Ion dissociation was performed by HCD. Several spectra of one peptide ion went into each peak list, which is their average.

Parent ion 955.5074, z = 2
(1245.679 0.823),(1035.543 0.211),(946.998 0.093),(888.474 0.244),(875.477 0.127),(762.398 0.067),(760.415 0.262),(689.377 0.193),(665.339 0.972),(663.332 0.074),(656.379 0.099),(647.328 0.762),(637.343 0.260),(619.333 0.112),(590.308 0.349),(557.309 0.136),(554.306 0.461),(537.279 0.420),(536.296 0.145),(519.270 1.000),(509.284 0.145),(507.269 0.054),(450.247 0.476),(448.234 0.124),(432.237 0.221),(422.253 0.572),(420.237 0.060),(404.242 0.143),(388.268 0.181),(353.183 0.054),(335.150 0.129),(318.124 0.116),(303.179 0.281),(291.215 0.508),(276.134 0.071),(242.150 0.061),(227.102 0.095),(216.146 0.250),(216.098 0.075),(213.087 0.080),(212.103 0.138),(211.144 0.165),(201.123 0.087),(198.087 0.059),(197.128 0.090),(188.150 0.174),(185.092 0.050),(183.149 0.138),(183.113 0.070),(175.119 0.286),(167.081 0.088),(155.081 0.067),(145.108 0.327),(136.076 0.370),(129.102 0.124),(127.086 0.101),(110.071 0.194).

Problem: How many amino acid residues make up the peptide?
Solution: It contains 16 residues.

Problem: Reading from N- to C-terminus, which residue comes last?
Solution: R = arginine.

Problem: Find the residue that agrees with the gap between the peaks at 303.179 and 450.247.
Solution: Measured gap 147.068 versus residue mass 147.068: a match to phenylalanine (F).

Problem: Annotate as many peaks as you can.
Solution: y1 +R = 175.12 | y2 +C(+57.02) = 335.15 | y3 +I = 448.23 | y4 +A = 519.27 | y5 +A = 590.31 | y6 +V = 689.38 | y7 +A = 760.42 | y8 +Q = 888.47 | y9 +F = 1035.54 | y11 +PL = 1245.68 | b1 +(+144.10)-A = 216.15 | b2 +S = 303.18 | b3 +F = 450.25 | b4 +S = 537.28 | b5 +Q = 665.34 | b6 +P = 762.40 | b7 +L = 875.48 | y2-NH3 = 318.12 | b3-H2O = 432.24 | b5-H2O = 647.33 | a1 = 188.15 | a3 = 422.25 | a4 = 509.28 | a5 = 637.34 | prec-NH3²⁺ = 947.00 | internal PL-CO = 183.15 | internal SQ-H2O = 198.09 | internal PL = 211.14 | internal SQ = 216.10 | internal AVA = 242.15 | internal FQ = 276.13 | internal PLFQA = 557.31 | internal PLFQAV = 656.38 | cleaved tag = 145.11

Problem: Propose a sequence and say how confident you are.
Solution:
1) (+144.10)-ASFSQPLFQAVAAIC(+57.02)R 0.99

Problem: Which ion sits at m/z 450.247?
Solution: m/z 450.247 is labelled b3, which refers to the first 3 residues (ASF), charge 1+.

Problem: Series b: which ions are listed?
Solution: b1, b2, b3, b4, b5, b6 and b7.